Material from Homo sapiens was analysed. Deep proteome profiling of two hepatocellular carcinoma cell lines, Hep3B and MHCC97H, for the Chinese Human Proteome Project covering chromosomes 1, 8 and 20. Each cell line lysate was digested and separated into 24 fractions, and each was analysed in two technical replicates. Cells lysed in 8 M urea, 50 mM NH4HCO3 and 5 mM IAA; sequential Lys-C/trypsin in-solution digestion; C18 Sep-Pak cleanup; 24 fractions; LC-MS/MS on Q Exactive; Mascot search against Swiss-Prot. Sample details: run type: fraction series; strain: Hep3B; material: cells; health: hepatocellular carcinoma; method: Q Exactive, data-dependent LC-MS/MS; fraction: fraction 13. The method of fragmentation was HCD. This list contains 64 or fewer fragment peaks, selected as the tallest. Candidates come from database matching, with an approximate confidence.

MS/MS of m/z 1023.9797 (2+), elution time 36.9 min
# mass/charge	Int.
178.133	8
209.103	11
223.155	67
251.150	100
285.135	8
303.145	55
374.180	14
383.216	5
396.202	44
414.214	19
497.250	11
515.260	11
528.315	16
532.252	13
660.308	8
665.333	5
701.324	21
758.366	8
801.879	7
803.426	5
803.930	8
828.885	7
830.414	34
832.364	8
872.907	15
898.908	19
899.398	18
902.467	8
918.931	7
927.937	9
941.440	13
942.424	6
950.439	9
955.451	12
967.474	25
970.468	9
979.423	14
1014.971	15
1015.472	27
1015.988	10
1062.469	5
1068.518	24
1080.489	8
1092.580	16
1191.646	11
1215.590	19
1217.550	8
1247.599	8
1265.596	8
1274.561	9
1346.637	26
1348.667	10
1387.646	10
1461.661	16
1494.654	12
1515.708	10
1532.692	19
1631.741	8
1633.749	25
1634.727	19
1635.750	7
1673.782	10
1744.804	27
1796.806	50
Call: HLYTADMFTHGIQSAAHF [99%]
Modified residues: none; Taxon: Homo sapiens; Stretches of unproven order: none
Peak identities:
251.150,b2
223.155,a2
303.145,y2
1796.806,y16
396.202,b3-H2O
830.414,y8
1744.804,b16
1015.472,precursor-NH3++
1346.637,y12
1633.749,y15
967.474,y9
1068.518,y10
701.324,b6
414.214,b3
1532.692,y14
1215.590,y11
898.908,y16++
1461.661,y13
872.907,b16++
1014.971,precursor-H2O++
374.180,y3
979.423,b8
941.440,b17++
532.252,y5
955.451,y17++
209.103,internal AH
515.260,b4
497.250,b4-H2O
1515.708,b13
1673.782,b15
1387.646,b12
1274.561,b11
950.439,y9-NH3
758.366,b13++
285.135,y2-H2O
660.308,y6
832.364,b7
1217.550,b10
1080.489,b9
828.885,b15-NH3++
801.879,b14++
1062.469,b9-H2O